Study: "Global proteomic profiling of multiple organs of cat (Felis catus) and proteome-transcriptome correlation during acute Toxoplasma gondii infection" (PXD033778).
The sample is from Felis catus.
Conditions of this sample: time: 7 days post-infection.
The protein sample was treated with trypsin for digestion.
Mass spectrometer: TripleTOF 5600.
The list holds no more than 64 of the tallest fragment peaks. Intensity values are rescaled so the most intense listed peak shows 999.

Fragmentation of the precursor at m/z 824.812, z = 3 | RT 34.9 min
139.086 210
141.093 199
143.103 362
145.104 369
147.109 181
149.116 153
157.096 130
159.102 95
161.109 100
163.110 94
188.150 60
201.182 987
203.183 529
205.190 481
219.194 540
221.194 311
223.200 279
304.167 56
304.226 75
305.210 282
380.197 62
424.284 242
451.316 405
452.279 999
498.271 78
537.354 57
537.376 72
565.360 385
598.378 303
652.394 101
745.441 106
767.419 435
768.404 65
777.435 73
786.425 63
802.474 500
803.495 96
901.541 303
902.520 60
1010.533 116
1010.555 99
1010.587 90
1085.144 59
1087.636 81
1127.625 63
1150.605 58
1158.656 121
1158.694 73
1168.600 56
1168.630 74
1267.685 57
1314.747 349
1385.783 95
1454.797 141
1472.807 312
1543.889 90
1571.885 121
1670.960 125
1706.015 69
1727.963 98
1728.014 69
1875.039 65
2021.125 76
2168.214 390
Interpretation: (itraq8)-FISDK(itraq8)DASVVGFFK(itraq8)
Posterior probability: 99%
Mods: an iTRAQ 8-plex tag on the N-terminus, an iTRAQ 8-plex tag on K5 and an iTRAQ 8-plex tag on K14
Elemental formula: C95[13C]21H182N25[15N]3O30
Monoisotopic mass: 2471.4192 Da
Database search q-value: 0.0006
Source protein: Protein disulfide-isomerase (PDIA3, A0ABI8ACP4)
Protein positions: 148-161
Species: Felis catus
Order not fixed by the main ion series: K5-D6
Peak labels:
- 157.10: internal-VG
- 304.17: internal-VGF
- 305.21: intact tag
- 424.28: a1
- 451.32: y1
- 452.28: b1
- 537.38: a2
- 565.36: b2
- 598.38: y2
- 652.39: b3
- 745.44: y3
- 767.42: b4
- 777.44: b9-H2O^2
- 802.47: y4
- 901.54: y5
- 902.52: y11-NH3^2
- 1087.64: y7
- 1158.69: y8
- 1314.75: b6
- 1385.78: b7
- 1454.80: b8-H2O
- 1472.81: b8
- 1543.89: a9
- 1571.89: b9
- 1670.96: b10
- 1706.02: y10
- 1727.96: b11
- 1875.04: b12
- 2021.13: y13